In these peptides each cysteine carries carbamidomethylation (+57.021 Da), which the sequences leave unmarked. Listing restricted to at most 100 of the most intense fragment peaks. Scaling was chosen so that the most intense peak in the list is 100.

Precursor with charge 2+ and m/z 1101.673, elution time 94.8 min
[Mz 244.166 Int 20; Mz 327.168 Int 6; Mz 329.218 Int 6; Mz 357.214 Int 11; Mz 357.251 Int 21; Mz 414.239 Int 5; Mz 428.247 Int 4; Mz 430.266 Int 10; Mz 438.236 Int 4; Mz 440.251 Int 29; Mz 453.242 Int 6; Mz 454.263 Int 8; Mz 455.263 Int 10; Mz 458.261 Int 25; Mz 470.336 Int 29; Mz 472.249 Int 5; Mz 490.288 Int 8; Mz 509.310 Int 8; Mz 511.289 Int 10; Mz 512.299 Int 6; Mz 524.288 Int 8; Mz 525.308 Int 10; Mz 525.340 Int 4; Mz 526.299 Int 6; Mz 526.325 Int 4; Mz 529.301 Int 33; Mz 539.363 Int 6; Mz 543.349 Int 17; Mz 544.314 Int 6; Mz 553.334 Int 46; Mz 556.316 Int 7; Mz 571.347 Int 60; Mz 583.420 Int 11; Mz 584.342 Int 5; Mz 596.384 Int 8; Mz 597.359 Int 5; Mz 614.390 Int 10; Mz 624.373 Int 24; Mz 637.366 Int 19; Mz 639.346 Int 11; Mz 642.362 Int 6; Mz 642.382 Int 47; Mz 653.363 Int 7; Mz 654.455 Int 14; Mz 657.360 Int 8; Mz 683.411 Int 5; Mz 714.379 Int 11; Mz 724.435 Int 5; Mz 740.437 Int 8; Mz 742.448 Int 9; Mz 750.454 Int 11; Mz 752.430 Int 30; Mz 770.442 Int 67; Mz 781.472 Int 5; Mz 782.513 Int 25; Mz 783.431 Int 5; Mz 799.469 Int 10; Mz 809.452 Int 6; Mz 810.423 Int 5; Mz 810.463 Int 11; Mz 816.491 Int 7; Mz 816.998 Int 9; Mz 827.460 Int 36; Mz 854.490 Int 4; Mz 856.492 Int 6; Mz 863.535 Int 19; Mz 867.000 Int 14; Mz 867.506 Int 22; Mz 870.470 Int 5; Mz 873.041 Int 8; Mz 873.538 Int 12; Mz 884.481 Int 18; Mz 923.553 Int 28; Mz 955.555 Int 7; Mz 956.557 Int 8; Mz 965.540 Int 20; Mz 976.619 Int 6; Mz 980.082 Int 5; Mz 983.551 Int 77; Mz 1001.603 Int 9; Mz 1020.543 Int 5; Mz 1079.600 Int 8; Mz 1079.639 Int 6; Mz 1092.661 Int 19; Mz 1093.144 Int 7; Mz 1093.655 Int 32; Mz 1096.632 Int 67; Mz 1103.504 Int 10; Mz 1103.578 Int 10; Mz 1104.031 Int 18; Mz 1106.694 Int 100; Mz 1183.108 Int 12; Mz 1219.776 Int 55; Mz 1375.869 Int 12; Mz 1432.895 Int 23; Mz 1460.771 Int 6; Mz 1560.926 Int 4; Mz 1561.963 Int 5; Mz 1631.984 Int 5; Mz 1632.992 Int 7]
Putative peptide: LSGVTIAQGGVLPNIQAILLPK
P(correct): 99%
Mods: none; Intensity explained: 71%; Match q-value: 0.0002; Observed mass: 2201.331 Da; Specificity: one end was not made by the enzyme; Order not fixed by the main ion series: L1-S2, G3-V4, P13-I15, P21-K22
Peaks accounted for: 244.166 -> y2, 357.251 -> y3, 470.336 -> y4, 583.420 -> y5, 654.455 -> y6, 782.513 -> y7, 1106.694 -> y10, 1219.776 -> y11, 1375.869 -> y13, 1432.895 -> y14, 1560.926 -> y15, 1631.984 -> y16, 816.491 -> y16²⁺, 873.041 -> y17²⁺, 923.553 -> y18²⁺, 1001.603 -> y20²⁺, 357.214 -> b4, 458.261 -> b5, 571.347 -> b6, 642.382 -> b7, 770.442 -> b8, 827.460 -> b9, 884.481 -> b10, 983.551 -> b11, 1096.632 -> b12, 440.251 -> b5-H2O, 553.334 -> b6-H2O, 624.373 -> b7-H2O, 752.430 -> b8-H2O, 809.452 -> b9-H2O, 810.423 -> b9-NH3, 965.540 -> b11-H2O, 1079.600 -> b12-NH3, 329.218 -> a4, 430.266 -> a5, 543.349 -> a6, 614.390 -> a7, 742.448 -> a8, 799.469 -> a9, 856.492 -> a10, 955.555 -> a11, 1092.661 -> precursor-H2O²⁺, 1093.144 -> precursor-NH3²⁺, 453.242 -> int. PNIQ, 637.366 -> int. PNIQAI, 816.998 -> y16²⁺ iso1, 873.538 -> y17²⁺ iso1, 956.557 -> a11 iso1, 1632.992 -> y16 iso1

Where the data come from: The sample was obtained from Adineta vaga. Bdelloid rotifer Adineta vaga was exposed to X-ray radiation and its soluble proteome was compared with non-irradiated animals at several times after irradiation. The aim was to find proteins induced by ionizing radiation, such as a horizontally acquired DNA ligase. The sample: material: whole animal soluble protein extract. Digested with trypsin. The data come from timsTOF Pro.